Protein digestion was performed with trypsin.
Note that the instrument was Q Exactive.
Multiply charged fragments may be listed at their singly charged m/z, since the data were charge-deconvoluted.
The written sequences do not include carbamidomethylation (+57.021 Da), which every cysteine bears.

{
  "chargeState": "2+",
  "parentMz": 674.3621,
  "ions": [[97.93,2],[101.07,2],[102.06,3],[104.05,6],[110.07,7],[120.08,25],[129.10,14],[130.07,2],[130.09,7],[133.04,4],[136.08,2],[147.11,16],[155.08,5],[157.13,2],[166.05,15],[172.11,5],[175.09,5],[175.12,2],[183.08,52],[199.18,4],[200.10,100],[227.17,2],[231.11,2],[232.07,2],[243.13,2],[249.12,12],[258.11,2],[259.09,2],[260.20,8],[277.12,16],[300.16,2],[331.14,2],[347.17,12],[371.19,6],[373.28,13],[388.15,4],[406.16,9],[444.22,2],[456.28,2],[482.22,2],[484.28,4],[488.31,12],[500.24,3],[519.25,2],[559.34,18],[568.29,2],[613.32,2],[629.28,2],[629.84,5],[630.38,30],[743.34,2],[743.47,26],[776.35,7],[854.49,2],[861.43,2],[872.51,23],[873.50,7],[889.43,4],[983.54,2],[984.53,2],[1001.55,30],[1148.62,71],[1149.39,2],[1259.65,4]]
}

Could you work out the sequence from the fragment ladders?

For precursor m/z 674.3621 and charge 2+: neutral mass 1346.710 Da.

y-ion ladder, read starting at the C-terminus, from H2O plus a proton (19.018):
y1 147.11: +128.09 = K
y2 260.20: +113.09 = L/I
y3 373.28: +113.08 = L/I
y4 488.31: +115.03 = D
y5 559.34: +71.03 = A
y6 630.38: +71.04 = A
y7 743.47: +113.09 = L/I
y8 872.51: +129.04 = E
y9 1001.55: +129.04 = E
y10 1148.62: +147.07 = F
Gap from the last y ion to MH+: 199.10 = tentatively A + Q, order unknown

Reading from the N-terminal end, the b series starts at a proton (1.007):
b2 200.10: +199.09 = tentatively A + Q, order unknown
b3 347.17: +147.07 = F

Combined: <gap 199.09>FEELAADLLK. These steps give only the mass of each gap. L stands for leucine or isoleucine, which have the same mass.

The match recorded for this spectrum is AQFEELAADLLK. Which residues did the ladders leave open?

- AQ: calculated 199.096, observed 199.09
Total: 1346.708 Da calculated, 1346.710 Da from the precursor.

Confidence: 99%
Labelled peaks:
m/z 101.07: immonium Q
m/z 102.06: immonium E
m/z 120.08: immonium F
m/z 129.10: y1-H2O
m/z 130.09: y1-NH3
m/z 147.11: y1
m/z 172.11: a2
m/z 183.08: b2-NH3
m/z 199.18: int(LL-CO)
m/z 200.10: b2
m/z 227.17: int(LL)
m/z 243.13: int(EL)
m/z 249.12: int(FE-CO)
m/z 258.11: int(AAD)
m/z 259.09: int(EE)
m/z 260.20: y2
m/z 277.12: int(FE)
m/z 300.16: int(ADL)
m/z 347.17: b3
m/z 371.19: int(LAAD)
m/z 373.28: y3
m/z 388.15: int(FEE-H2O)
m/z 406.16: int(FEE)
m/z 488.31: y4
m/z 519.25: int(FEEL)
m/z 559.34: y5
m/z 629.84: y11-H2O(2+)
m/z 630.38: y6
m/z 743.47: y7
m/z 854.49: y8-H2O
m/z 872.51: y8
m/z 983.54: y9-H2O
m/z 984.53: y9-H2O 13C
m/z 1001.55: y9
m/z 1148.62: y10
m/z 1259.65: y11-NH3